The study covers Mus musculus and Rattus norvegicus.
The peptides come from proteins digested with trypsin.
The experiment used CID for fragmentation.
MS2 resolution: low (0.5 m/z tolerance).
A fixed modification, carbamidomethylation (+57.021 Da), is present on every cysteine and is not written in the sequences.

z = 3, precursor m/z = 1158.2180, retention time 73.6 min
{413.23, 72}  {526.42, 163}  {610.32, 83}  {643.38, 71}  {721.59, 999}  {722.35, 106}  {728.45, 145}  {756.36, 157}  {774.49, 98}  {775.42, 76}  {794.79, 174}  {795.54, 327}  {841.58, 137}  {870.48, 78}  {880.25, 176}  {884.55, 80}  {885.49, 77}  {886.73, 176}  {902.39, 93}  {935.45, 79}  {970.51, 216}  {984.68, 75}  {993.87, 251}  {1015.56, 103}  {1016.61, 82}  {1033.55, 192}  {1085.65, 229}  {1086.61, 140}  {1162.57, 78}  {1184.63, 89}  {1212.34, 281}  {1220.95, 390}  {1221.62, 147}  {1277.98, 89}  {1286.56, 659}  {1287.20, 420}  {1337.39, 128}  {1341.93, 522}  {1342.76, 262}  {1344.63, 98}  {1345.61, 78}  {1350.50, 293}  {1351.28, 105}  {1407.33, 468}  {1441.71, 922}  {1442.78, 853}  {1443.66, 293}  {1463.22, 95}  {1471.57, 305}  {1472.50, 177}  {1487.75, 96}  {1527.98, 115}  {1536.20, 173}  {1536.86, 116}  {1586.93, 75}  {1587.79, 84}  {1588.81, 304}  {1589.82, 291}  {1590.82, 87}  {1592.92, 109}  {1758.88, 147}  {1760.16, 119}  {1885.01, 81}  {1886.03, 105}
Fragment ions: {"y3": 413.23, "y4": 526.42, "y6": 728.45, "y7": 841.58, "y8": 970.51, "y9": 1085.65, "y10": 1184.63, "y11": 1344.63, "y12": 1441.71, "y12(2+)": 721.59, "y13": 1588.81, "y15": 1758.88, "y15(2+)": 880.25, "y17(2+)": 993.87, "y21(2+)": 1220.95, "y22(2+)": 1286.56, "y23(2+)": 1350.50, "y25(2+)": 1471.57, "y26(2+)": 1536.20, "b7": 774.49, "b8": 902.39, "b9": 1033.55, "b10": 1162.57, "b13": 1487.75, "b14": 1586.93, "b16(2+)": 886.73, "b17": 1885.01, "y17-18(2+)": 984.68, "b6-18": 643.38, "b7-18": 756.36, "b8-18": 884.55, "b9-18": 1015.56, "y9 isotope": 1086.61, "y11 isotope": 1345.61, "y12 isotope": 1442.78, "b14 isotope": 1587.79, "y13 isotope": 1589.82, "b17 isotope": 1886.03}
Leading candidate: TGMLEELQMEPEVVQGLFPCVDELSDIHTR
Assignment confidence: firm
PTMs: only the fixed ones; Molecular formula: C149H238N38O51S3; Share of listed intensity explained: 65%; Cleavages seen: 20 of 29; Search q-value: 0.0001; Observed mass: 3471.632 Da; Residues the ladder does not order: T1-L4, E6-L7, P11-V13, S25-D26, H28-R30